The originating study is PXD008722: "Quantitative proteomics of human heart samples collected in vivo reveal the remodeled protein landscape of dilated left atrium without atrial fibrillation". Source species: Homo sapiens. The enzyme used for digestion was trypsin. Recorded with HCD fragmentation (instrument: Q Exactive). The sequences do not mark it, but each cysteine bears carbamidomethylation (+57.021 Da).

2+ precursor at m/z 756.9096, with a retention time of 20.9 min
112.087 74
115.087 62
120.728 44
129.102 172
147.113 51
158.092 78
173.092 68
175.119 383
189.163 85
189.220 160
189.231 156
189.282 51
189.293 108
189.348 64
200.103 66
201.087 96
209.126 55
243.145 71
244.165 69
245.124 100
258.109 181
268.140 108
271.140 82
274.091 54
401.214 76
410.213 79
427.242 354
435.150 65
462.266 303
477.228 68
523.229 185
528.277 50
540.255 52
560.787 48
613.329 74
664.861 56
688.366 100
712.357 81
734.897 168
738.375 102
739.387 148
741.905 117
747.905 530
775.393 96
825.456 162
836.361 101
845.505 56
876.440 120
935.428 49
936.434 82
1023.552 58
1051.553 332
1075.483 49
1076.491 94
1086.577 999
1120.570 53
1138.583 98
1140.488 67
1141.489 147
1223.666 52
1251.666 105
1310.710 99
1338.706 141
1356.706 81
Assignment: AAGARPLTSPESLSR - 0.99
Modifications: none | Formula: C63H109N21O22 | Share of listed intensity explained: 58% | Protein: Large proline-rich protein BAG6 (BAG6, P46379) | Organism: Homo sapiens | Residues whose order the peaks leave open: A1-G3, P6-L7, P10-E11
Labelled peaks: 1086.577: y10, 747.905: prec-H2O++, 175.119: y1, 427.242: b5, 1051.553: b11, 462.266: y4, 825.456: b9, 1338.706: b14, 876.440: y8, 1251.666: b13, 688.366: y6, 245.124: y2-NH3, 1310.710: a14, 1138.583: b12, 775.393: y7, 271.140: b4, 410.213: b5-NH3, 158.092: y1-NH3, 613.329: y11-NH3++, 112.087: immonium R-NH3, 243.145: a4, 200.103: b3, 115.087: a2, 1023.552: a11, 1120.570: b12-H2O, 1223.666: a13, 560.787: b12-H2O++